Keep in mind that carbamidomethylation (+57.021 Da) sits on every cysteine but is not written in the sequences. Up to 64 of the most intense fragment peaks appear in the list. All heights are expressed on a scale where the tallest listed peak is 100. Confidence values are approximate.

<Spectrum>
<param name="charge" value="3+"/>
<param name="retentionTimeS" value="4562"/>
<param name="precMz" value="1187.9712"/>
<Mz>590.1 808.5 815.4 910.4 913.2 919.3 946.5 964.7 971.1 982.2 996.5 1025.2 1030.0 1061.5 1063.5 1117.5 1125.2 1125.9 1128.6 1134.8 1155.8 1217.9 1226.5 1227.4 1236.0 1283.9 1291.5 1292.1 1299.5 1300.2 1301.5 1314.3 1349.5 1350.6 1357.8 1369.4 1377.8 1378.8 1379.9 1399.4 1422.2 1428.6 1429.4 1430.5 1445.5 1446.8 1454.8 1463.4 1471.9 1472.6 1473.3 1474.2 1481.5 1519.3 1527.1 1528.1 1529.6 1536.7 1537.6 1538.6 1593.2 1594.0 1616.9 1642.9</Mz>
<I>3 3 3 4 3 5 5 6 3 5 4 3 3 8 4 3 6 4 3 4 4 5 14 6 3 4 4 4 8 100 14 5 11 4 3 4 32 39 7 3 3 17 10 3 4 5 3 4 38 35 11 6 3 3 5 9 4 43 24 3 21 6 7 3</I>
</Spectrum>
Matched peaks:
* 1300.2 = y25++
* 1536.7 = y30++
* 1471.9 = y29++
* 1377.8 = y27++
* 1593.2 = y31++
* 1428.6 = y28++
* 1226.5 = y24++
* 1349.5 = y26++
* 1528.1 = b29-H2O++ or y30-NH3++
* 964.7 = b9+
* 1125.2 = y22++
* 1283.9 = y13+
* 996.5 = y20++
* 808.5 = b7+
Proposed peptide: DYVIESTGVFTTQETASAHLKGGAKRVIISAPSK (prob. 0.90)
Formula: C157H257N43O51
Monoisotopic mass: 3560.8839 Da
Precursor error: +2.2 ppm
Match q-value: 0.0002
Source protein: Glyceraldehyde-3-phosphate dehydrogenase 1 (tdh1, P78958)
Protein positions: 93-126
Species: Schizosaccharomyces pombe
Precursor neutral mass: 3560.892 Da
Order not shown by the fragments: D1-V3, Q13-E14, T15-K21, G22-K34

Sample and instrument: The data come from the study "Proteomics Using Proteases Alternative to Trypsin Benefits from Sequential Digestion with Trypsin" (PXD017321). The biological material was derived from Schizosaccharomyces pombe OY26. Data were collected with CID fragmentation on LTQ Orbitrap Elite. Fragment masses are of low resolution, good to about 0.5 m/z.